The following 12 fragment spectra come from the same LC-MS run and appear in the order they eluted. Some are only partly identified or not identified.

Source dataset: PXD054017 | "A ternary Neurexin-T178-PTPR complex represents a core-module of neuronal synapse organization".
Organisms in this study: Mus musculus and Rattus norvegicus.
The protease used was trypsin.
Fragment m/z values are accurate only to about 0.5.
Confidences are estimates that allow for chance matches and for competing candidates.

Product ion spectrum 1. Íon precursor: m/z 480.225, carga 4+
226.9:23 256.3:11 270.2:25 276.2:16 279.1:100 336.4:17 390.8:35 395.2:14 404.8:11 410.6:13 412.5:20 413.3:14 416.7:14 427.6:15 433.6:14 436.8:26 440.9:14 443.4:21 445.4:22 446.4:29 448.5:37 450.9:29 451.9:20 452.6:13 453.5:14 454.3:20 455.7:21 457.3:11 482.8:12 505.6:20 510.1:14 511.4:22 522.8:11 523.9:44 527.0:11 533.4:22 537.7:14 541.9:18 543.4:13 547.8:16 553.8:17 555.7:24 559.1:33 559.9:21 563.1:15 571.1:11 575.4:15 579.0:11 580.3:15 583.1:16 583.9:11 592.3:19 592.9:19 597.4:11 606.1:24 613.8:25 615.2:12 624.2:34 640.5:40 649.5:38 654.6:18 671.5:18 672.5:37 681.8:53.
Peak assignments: 276.2: y2 | 404.8: b7^2+ | 511.4: b5 | 559.1: y13^3+ | 559.9: b9^2+ | 615.2: y5 | 624.2: y9^2+ | 671.5: b6
Top hit: SRPGLC(cam)HM(ox)YK(cam)DSHTR
Match probability: 0.30
Could also be: SRPGLC(cam)HM(ox)YKDSH(cam)TR, 0.15; SRPGLC(cam)HM(ox)YKD(cam)SHTR, 0.10; SRPGLC(cam)H(cam)M(ox)YKDSHTR, 0.10
The doubt is over which residue is modified.
Measured neutral mass: 1916.871 Da

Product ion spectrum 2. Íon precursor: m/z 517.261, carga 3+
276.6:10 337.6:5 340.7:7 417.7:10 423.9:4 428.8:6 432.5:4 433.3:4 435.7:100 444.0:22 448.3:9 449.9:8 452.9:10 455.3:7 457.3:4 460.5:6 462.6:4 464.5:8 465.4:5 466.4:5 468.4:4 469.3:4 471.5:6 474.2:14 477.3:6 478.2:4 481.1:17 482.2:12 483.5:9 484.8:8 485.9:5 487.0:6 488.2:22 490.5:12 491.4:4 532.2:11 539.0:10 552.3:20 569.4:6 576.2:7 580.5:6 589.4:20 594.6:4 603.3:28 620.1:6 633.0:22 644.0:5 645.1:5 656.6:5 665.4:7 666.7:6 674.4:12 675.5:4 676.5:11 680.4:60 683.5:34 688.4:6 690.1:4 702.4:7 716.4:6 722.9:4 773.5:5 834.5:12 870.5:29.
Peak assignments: 276.6: b5^2+ | 417.7: b8^2+ | 435.7: y9^2+ | 474.2: b9^2+ | 481.1: b4 | 532.2: y5 | 552.3: b5 | 603.3: y6 | 680.4: b6 | 702.4: b14^2+ | 716.4: y7 | 773.5: y8 | 834.5: b8 | 870.5: y9
Top hit: (cam)-HTQGAQPGLADQAAK
Match probability: 0.35
Could also be: H(cam)TQGAQPGLADQAAK, 0.35
The doubt is over which residue is modified.
Measured neutral mass: 1548.761 Da

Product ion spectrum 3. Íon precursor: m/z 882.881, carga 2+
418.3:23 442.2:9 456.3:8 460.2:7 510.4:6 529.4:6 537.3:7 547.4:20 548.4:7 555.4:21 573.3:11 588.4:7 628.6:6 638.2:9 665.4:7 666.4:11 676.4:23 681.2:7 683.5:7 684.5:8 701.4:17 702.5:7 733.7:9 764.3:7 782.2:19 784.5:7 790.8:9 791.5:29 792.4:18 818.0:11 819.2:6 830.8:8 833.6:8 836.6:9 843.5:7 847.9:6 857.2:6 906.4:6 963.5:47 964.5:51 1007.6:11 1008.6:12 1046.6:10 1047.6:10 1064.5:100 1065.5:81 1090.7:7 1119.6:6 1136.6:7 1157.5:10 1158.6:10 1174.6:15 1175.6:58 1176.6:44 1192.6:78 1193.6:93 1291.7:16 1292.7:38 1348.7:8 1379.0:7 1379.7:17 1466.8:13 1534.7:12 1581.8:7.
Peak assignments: 418.3: y4 | 456.3: b5-18 | 529.4: y5-18 | 547.4: y5 | 548.4: y5 13C | 555.4: b6-18 | 573.3: b6 | 676.4: y6 | 683.5: b7-18 | 684.5: b7-17 | 701.4: b7 | 702.5: b7 13C | 733.7: y13^2+ | 784.5: b8-18 | 791.5: y7 | 792.4: y7 13C | 963.5: y8 | 1064.5: y9 | 1065.5: y9 13C | 1174.6: y10-18 | 1175.6: y10-17 | 1176.6: y10-17 13C | 1192.6: y10 | 1291.7: y11
Top hit: IADSSVQTD(cam)DEEGEGR
Match probability: 0.60
Could also be: IADSSVQTDD(cam)EEGEGR, 0.10
The doubt is over which residue is modified.
Measured neutral mass: 1763.747 Da

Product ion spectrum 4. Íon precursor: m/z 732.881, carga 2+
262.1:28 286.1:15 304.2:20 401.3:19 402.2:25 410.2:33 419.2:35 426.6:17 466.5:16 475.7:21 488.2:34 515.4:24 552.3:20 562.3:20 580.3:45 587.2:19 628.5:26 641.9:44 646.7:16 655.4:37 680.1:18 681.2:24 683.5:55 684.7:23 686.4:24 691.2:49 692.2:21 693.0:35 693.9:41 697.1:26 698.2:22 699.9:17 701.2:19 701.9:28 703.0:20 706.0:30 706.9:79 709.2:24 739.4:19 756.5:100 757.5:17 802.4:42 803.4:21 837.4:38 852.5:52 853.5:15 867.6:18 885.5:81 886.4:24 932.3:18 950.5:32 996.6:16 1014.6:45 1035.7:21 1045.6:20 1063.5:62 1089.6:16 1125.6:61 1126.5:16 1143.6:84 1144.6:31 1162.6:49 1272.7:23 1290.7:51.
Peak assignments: 286.1: y2-17 | 304.2: b2-18 | 402.2: y3 | 419.2: b6^2+ | 515.4: y4 | 552.3: a4 | 562.3: b4-18 | 580.3: b4 | 628.5: y5 | 709.2: b5 | 756.5: y6 | 757.5: y6 13C | 837.4: b6 | 885.5: y7 | 886.4: y7 13C | 932.3: b7-18 | 950.5: b7 | 1014.6: y8 | 1045.6: b8-18 | 1063.5: b8 | 1143.6: y9 | 1144.6: y9 13C | 1162.6: b9 | 1272.7: b10-18 | 1290.7: b10
Top hit: (fo)-HREEEQLLVQR
Match probability: 0.90
Mods: formylation on the N-terminus; Cleavages seen: 9 of 10; Measured neutral mass: 1463.747 Da

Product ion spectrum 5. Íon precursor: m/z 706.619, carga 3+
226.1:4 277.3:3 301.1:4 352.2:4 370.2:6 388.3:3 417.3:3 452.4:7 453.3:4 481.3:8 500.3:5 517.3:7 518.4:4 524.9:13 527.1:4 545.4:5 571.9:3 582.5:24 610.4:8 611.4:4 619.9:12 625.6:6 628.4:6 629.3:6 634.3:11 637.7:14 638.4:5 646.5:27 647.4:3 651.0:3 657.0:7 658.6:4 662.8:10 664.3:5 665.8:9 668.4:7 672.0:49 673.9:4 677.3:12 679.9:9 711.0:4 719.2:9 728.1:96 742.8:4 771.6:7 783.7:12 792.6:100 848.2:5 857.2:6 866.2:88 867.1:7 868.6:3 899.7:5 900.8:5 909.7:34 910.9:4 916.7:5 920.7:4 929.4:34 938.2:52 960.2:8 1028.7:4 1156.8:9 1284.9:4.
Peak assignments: 226.1: b2-18 | 301.1: b3 | 388.3: b4 | 452.4: y4 | 517.3: b5-18 | 524.9: y9^2+ | 582.5: y10^2+ | 619.9: y16-18^3+ | 637.7: y11-17^2+ or y11-18^2+ | 646.5: y11^2+ | 664.3: b6 | 719.2: y12-17^2+ or y12-18^2+ | 728.1: y12^2+ | 783.7: y13-18^2+ or y13-17^2+ | 792.6: y13^2+ | 866.2: y14^2+ | 909.7: y15^2+ | 938.2: y16^2+
Top hit: (fo)-SQGSFEYQDTQDHDYGGR
Match probability: 0.80
Could also be: S(fo)QGSFEYQDTQDHDYGGR, 0.05
The doubt is over which residue is modified.
Measured neutral mass: 2116.835 Da

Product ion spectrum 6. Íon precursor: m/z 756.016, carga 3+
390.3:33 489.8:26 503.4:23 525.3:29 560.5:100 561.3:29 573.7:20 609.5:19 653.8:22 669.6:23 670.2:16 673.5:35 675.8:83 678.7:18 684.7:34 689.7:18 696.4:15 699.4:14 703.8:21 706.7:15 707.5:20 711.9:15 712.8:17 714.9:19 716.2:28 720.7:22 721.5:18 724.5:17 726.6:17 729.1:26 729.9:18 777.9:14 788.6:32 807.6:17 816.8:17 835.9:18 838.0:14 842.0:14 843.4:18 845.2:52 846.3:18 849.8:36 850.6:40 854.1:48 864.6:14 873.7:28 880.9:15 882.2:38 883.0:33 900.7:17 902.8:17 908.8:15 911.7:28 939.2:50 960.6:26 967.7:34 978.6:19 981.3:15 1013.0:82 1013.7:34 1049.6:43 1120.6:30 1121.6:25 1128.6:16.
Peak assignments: 390.3: y4 | 489.8: b11^2+ | 503.4: y5 | 525.3: b12^2+ | 560.5: y6 | 561.3: y6 13C | 609.5: y13^2+ | 653.8: b15^2+ | 673.5: y7 | 788.6: y8 | 854.1: b19^2+ | 864.6: b9 | 882.2: b20^2+ | 908.8: y21^2+ | 939.2: b21^2+ | 960.6: y10 | 967.7: b22^2+ | 978.6: b11 | 1049.6: b12 | 1120.6: b13 | 1121.6: b13 13C
Top hit: (fo)-STPHLDGAGGGAAGEDGDLGLGSAR
Match probability: 0.40
Could also be: S(fo)TPHLDGAGGGAAGEDGDLGLGSAR, 0.15; ST(fo)PHLDGAGGGAAGEDGDLGLGSAR, 0.10
The doubt is over which residue is modified.
Measured neutral mass: 2265.026 Da

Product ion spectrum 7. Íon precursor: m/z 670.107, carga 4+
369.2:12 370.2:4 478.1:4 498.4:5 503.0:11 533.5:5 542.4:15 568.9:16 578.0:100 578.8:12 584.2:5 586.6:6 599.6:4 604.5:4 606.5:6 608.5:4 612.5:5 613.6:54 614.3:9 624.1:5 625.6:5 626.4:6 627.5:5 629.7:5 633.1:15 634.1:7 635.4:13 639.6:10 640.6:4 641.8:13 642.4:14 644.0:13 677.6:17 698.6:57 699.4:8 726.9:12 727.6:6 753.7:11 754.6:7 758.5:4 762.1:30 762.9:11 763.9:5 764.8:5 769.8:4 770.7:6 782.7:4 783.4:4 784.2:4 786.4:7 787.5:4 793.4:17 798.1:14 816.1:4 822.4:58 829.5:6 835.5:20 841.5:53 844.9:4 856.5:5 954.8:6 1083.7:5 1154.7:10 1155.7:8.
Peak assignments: 369.2: y3 | 542.4: b10^2+ | 578.0: b11^2+ or y10^2+ | 613.6: y11^2+ | 633.1: b12-18^2+ | 641.8: b12^2+ | 677.6: b13^2+ | 698.6: y13^2+ | 726.9: b14^2+ or y20^3+ | 753.7: b15-18^2+ or y14-18^2+ | 762.1: y14^2+ or b15^2+ | 793.4: y22^3+ | 798.1: y15^2+ | 822.4: y23^3+ | 835.5: b24^3+ or y24-18^3+ | 841.5: b8 | 1083.7: b10 | 1154.7: y10 or b11
Top hit: (cam)-VGSSLRPSLEAQAVAPSAEWSKPPR
Match probability: 0.60
Measured neutral mass: 2676.399 Da

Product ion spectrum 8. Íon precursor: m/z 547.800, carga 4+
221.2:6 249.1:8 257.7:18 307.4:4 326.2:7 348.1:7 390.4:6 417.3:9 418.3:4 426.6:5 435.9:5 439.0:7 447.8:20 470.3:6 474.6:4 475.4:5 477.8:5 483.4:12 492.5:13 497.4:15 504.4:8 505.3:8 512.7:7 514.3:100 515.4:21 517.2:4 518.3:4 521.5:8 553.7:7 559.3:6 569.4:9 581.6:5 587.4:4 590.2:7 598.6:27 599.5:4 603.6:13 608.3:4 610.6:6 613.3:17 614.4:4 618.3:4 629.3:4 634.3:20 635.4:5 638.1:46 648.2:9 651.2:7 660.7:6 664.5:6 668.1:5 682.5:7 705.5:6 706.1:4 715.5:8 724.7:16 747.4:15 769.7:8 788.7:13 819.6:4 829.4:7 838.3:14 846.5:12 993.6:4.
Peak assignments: 257.7: y5^2+ | 417.3: y4 | 447.8: b7^2+ | 483.4: b12^3+ or y9-18^2+ | 492.5: y9^2+ | 497.4: b8^2+ or y5-17 | 514.3: y5 | 515.4: y5 13C | 598.6: y11^2+ | 603.6: b10^2+ | 613.3: y6 | 614.4: y6 13C | 634.3: b5-17 or b17^3+ | 648.2: y12^2+ | 651.2: b5 | 705.5: y13^2+ | 715.5: b12-18^2+ | 724.7: b12^2+ | 769.7: y14^2+ | 788.7: b13^2+ | 838.3: b14^2+ | 993.6: b8
Top hit: (fo)-LKEHDQDVLVLEKVPAGNR
Match probability: 0.75
Measured neutral mass: 2187.171 Da

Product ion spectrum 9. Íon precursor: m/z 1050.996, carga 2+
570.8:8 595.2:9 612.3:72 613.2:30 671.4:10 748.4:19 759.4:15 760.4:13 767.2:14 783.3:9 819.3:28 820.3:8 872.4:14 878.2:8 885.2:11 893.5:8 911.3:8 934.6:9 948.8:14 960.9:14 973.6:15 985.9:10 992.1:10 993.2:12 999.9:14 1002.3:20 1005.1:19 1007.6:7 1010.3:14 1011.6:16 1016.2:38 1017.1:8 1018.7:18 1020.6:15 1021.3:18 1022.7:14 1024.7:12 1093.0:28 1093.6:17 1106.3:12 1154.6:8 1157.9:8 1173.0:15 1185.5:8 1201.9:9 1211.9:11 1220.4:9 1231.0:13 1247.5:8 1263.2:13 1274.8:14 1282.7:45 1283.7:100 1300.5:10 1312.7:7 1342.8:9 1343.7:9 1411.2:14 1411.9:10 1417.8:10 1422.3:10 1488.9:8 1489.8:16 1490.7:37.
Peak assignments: 595.2: y6-17 | 612.3: y6 | 613.2: y6 13C | 748.4: b9 | 759.4: y7 | 819.3: b10 | 820.3: b10 13C | 872.4: y8 | 1185.5: y11 | 1282.7: y12 | 1342.8: b15 | 1343.7: b15 13C | 1489.8: b16
Top hit: (fo)-STGSASTAGAPPSELFPGPGER
Match probability: 0.35
Measured neutral mass: 2099.977 Da

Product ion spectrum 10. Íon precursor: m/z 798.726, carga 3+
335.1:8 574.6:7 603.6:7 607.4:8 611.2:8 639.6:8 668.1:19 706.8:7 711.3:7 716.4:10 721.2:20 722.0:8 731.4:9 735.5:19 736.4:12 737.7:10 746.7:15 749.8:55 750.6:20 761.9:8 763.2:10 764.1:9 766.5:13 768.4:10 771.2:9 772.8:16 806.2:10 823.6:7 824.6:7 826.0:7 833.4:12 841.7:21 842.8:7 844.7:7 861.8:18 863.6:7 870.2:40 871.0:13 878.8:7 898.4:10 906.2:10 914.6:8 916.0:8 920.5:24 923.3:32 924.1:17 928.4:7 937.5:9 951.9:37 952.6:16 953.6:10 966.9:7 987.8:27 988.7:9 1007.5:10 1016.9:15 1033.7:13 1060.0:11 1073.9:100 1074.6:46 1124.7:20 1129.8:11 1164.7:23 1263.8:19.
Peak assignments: 607.4: y5 | 639.6: y12^2+ | 716.4: y18^3+ | 721.2: y13^2+ | 735.5: y7 | 749.8: y19^3+ | 766.5: b12^2+ | 841.7: y15^2+ | 863.6: y8 | 920.5: y9 | 923.3: y16^2+ | 937.5: b7-17 | 987.8: y17^2+ | 1033.7: y10 | 1073.9: y18^2+
Top hit: FTD(cam)EYQLYEDIGKGAFSVVR
Match probability: 0.30
Could also be: FTDE(cam)YQLYEDIGKGAFSVVR, 0.15; FTDEYQLYE(cam)DIGKGAFSVVR, 0.10; FTDEYQLYED(cam)IGKGAFSVVR, 0.10
The doubt is over which residue is modified.
Measured neutral mass: 2393.156 Da

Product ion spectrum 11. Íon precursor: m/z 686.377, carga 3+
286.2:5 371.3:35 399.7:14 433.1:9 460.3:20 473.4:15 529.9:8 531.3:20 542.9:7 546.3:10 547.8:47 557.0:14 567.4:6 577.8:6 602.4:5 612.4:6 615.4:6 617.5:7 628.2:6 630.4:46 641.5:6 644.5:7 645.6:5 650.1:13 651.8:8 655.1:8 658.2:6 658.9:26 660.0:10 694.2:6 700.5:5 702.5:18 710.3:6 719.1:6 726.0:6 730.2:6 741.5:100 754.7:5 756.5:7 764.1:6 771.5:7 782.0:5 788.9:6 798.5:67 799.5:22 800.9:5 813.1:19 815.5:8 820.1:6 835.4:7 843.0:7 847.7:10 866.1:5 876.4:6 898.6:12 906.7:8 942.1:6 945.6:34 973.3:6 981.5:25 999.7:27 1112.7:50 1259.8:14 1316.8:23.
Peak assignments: 286.2: b3 | 371.3: y7^2+ | 460.3: y4 | 473.4: y9^2+ | 529.9: y10^2+ | 531.3: y5 | 546.3: b5 | 547.8: b10-18^2+ | 557.0: b10^2+ | 644.5: y6 | 650.1: b12-18^2+ | 658.9: b12^2+ | 702.5: b6 | 741.5: y7 | 756.5: y14^2+ | 764.1: b14^2+ | 771.5: a7 | 798.5: y8 | 813.1: y15^2+ | 898.6: b8 | 945.6: y9 | 981.5: b9-18 | 999.7: b9 | 1112.7: b10 | 1259.8: b11 | 1316.8: b12
Top hit: (fo)-EAGFLRPVTIFGPIADVAR
Match probability: 0.80
Measured neutral mass: 2056.109 Da

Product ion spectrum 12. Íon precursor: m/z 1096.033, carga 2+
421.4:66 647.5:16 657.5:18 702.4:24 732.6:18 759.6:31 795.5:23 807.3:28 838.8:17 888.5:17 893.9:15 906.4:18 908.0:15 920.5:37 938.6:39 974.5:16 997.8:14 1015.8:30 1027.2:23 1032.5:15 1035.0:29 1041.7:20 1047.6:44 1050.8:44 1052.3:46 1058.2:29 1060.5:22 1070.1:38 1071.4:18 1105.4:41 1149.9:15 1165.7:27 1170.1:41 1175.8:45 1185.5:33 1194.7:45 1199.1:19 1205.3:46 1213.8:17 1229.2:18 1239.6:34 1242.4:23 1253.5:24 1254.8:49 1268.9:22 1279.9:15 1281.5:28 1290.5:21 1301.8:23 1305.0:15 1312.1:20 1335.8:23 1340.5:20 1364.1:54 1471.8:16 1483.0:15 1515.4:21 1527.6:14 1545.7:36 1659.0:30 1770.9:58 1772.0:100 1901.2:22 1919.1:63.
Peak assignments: 421.4: y4 | 647.5: y6 | 702.4: b6-18 | 888.5: b8-18 | 906.4: b8 | 938.6: y9 | 1253.5: b11 | 1340.5: b12 | 1471.8: y14 | 1770.9: b16
Top hit: (fo)-IYQGTEADSIFSGFLIFPSA
Match probability: 0.35
Measured neutral mass: 2190.051 Da